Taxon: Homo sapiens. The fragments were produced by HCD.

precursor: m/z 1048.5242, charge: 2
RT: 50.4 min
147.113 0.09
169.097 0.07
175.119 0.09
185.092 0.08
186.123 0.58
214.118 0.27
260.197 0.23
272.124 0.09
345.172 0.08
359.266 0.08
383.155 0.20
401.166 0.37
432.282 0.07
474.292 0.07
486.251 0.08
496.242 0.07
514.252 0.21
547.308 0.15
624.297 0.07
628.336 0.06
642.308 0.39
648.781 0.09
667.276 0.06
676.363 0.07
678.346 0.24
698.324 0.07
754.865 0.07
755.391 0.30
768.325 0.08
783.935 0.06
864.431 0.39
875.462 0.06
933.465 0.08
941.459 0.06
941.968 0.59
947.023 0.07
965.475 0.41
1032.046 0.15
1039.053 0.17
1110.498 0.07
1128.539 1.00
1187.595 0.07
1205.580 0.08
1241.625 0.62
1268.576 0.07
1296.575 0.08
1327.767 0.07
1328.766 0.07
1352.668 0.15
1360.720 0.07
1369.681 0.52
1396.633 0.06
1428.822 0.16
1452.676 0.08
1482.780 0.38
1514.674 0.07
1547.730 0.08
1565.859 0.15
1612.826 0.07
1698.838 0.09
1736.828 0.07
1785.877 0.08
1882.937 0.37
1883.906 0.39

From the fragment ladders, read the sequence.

The precursor sits at m/z 1048.5242 with charge 2+, so the neutral mass is 2095.034 Da.

The y series is read from the C-terminus and starts from water plus a proton (19.018):
y1 147.113: +128.095 = K
y2 260.197: +113.084 = L/I
y4 432.282: +172.085 = a gap that fits A + T (order open)
y5 547.308: +115.026 = D
y6 678.346: +131.038 = M
y7 864.431: +186.085 = W
y8 965.475: +101.044 = T
y9 1128.539: +163.064 = Y
y10 1241.625: +113.086 = L/I
y11 1369.681: +128.056 = Q
y12 1482.780: +113.099 = L/I
y14 1698.838: +216.058 = a gap that fits D + T, or E + S (order open)
y15 1785.877: +87.039 = S
y16 1882.937: +97.060 = P
What remains between the final y ion and the whole peptide (MH+)? 213.10 = a gap that fits G + R, or N + V (order open)

Putting the steps together: {213.10}PS{216.058}LQLYTWMD{172.085}LK. This is not a full sequence. Read L as L or I.

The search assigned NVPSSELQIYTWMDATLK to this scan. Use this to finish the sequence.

213.10 = NV (calculated 213.111)
216.058 = SE (calculated 216.075)
172.085 = AT (calculated 172.085)
The whole peptide comes to 2095.030 Da, against 2095.034 measured.

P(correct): 99%
Annotated peaks:
147.113	y1
185.092	PS internal
186.123	a2
214.118	b2
260.197	y2
272.124	PSS internal
401.166	PSSE internal
432.282	y4
514.252	PSSEL internal
547.308	y5
642.308	PSSELQ internal
678.346	y6
864.431	y7
933.465	y16-NH3²⁺
941.968	y16²⁺
965.475	y8
1128.539	y9
1241.625	y10
1352.668	y11-NH3
1369.681	y11
1482.780	y12
1698.838	y14
1785.877	y15
1882.937	y16